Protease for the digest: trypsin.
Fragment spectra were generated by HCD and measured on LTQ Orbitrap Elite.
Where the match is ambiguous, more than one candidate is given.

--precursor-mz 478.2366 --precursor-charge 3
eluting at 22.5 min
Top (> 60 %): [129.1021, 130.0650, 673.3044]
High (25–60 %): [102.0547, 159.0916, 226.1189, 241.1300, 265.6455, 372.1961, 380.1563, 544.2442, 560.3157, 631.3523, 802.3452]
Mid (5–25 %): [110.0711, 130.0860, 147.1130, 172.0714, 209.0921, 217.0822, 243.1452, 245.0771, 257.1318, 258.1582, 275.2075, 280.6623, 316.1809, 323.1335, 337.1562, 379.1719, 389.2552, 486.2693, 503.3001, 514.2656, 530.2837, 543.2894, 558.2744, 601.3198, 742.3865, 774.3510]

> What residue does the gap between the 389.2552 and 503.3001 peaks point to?
Subtraction gives 114.0449, which matches the residue mass of asparagine (N) (114.0429).

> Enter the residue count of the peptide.
Peptide length = 12 residues.

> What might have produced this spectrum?
TRNWDEAGNNKK (0.99)

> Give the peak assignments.
147.1130 y1 +K | 275.2075 y2 +K | 389.2552 y3 +N | 503.3001 y4 +N | 560.3157 y5 +G | 280.6623 y5++ | 631.3523 y6 +A | 316.1809 y6++ | 258.1582 b2 +TR | 372.1961 b3 +N | 558.2744 b4 +W | 673.3044 b5 +D | 337.1562 b5++ | 802.3452 b6 +E | 129.1021 y1-H2O | 130.0860 y1-NH3 | 486.2693 y4-NH3 | 543.2894 y5-NH3 | 742.3865 y7-H2O | 241.1300 b2-NH3 | 530.2837 a4 | 774.3510 a6 | 172.0714 internal GN | 217.0822 internal DE-CO | 243.1452 internal NK | 245.0771 internal DE | 102.0547 imm(E) | 159.0916 imm(W)

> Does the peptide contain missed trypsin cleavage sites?
Number missed: 2, directly after R2 and K11.

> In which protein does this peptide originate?
Endoribonuclease Dicer homolog 1 (DCL1, Q9SP32), residues 160 to 171; the same sequence is also encoded elsewhere (other genes: 2).